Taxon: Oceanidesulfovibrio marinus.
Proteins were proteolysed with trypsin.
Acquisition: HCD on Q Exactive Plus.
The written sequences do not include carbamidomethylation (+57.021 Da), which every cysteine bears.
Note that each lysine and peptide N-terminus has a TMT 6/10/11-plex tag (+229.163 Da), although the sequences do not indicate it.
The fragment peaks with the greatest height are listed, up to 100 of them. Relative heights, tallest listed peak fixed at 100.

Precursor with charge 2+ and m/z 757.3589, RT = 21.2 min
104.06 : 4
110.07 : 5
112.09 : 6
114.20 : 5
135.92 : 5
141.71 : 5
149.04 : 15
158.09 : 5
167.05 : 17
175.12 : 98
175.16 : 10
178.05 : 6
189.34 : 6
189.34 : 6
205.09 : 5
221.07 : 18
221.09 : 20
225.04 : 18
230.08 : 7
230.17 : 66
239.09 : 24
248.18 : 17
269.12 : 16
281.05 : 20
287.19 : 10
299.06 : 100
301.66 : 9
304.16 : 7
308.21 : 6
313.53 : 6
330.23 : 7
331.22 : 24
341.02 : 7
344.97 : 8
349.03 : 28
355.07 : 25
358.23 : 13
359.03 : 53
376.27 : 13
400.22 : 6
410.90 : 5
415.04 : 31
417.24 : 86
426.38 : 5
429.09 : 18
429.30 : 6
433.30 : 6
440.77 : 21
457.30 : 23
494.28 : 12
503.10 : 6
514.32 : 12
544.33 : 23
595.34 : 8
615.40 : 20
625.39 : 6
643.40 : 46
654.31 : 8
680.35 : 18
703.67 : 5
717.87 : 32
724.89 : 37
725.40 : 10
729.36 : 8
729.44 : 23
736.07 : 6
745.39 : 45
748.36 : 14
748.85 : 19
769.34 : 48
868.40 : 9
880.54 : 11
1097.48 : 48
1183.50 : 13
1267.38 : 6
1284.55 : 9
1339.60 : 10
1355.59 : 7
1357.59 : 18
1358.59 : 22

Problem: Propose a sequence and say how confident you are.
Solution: TYCDVNDIER
Certainty: 0.99

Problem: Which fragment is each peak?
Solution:
112.09  imm R-NH3
158.09  y1-NH3
175.12  y1
230.17  whole tag
304.16  y2
331.22  b1
400.22  y3-NH3
417.24  y3
494.28  b2
654.31  b3
745.39  y6
748.36  p-H2O 2+
748.85  p-NH3 2+
769.34  b4
868.40  b5
1097.48  b7
1183.50  y9
1339.60  b9